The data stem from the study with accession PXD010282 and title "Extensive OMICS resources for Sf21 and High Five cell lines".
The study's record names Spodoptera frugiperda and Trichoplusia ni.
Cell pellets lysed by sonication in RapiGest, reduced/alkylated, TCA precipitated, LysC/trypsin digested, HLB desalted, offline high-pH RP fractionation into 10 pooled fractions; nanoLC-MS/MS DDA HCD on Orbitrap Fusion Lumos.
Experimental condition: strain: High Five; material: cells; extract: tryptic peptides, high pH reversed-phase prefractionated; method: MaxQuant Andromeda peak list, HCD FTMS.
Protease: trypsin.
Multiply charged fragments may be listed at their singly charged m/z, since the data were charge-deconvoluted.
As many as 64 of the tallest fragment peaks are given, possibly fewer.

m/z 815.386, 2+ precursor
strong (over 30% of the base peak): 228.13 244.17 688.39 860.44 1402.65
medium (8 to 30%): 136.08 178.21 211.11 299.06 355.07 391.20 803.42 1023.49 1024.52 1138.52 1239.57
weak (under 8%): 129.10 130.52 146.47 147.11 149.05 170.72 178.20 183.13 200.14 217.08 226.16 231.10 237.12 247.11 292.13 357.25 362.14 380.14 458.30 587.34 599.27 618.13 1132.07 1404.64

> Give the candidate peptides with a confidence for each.
VQYTDYGN[Deamidated]TETLPK (confidence 99%)

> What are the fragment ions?
ion	m/z
y1	147.11
y2	244.17
y3	357.25
y4	458.30
y5	587.34
y6	688.39
y7	803.42
y8	860.44
y9	1023.49
y10	1138.52
y11	1239.57
y12	1402.65
b2	228.13
b3	391.20
y1-H2O	129.10
y2-H2O	226.16
b2-NH3	211.11
a2	200.14
internal-TD	217.08
internal-TE	231.10
internal-QY	292.13
internal-YTD-H2O	362.14
internal-YTD	380.14
Y immonium	136.08

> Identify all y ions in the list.
y1, y2, y3, y4, y5, y6, y7, y8, y9, y10, y11 and y12.

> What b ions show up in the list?
b2 and b3.